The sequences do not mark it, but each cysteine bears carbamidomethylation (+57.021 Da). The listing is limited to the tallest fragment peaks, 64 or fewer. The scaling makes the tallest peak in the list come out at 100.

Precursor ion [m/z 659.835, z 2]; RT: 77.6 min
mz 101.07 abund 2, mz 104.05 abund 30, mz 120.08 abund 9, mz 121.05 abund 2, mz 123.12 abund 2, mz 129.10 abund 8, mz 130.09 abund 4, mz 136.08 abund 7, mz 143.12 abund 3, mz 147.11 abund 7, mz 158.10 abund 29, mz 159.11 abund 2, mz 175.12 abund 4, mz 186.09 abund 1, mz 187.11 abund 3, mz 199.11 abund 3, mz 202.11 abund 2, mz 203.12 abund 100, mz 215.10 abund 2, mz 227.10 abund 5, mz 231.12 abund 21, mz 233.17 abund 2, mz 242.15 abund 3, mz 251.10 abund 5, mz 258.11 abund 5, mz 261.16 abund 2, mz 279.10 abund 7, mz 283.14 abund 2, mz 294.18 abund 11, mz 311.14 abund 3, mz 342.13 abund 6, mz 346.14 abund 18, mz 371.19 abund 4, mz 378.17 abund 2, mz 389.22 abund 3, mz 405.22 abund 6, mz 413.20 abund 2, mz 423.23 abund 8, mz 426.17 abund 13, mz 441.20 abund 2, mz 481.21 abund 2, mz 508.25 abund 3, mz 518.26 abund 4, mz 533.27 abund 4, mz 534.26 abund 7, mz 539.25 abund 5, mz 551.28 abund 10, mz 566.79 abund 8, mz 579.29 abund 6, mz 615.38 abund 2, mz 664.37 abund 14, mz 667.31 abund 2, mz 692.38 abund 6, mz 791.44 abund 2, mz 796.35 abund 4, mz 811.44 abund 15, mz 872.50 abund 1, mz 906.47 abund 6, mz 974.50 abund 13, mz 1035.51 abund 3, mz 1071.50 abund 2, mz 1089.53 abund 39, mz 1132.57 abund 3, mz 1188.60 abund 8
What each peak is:
175.12: y1 +R
508.25: y4 +FAD
579.29: y5 +A
692.38: y6 +L
791.44: y7 +V
906.47: y8 +D
1035.51: y9 +E
518.26: y9^2
1132.57: y10 +P
566.79: y10^2
187.11: b2 +VS
413.20: b4 +PE
159.11: a2
120.08: F immonium
Best match: VSPEDVLAFADR
Conf.: 0.90
PTMs: none | Elemental formula: C58H91N15O20 | Matched intensity: 12% | Backbone bonds with an ion: 8 of 11 | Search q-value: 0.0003 | Species: Ectocarpus siliculosus | Order taken from the database: V1-S2, F9-D11
Probably mixed in: MVDYFLQEFK [z=2] - y1 147.11, b2 231.12, y2 294.18, b3 346.14, y3 423.23, y4 551.28, y5 664.37, y6 811.44, y7 974.50, y8 1089.53, y9 1188.60

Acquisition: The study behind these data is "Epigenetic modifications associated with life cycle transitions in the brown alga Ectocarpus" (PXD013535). The sample was obtained from Ectocarpus siliculosus. The sample: strain: Ec32; material: histones from isolated nuclei; extract: acid-extracted histones, SDS-PAGE gel band, protease digest. Cleaved with trypsin. MS/MS on Q Exactive HF-X, fragmentation by HCD.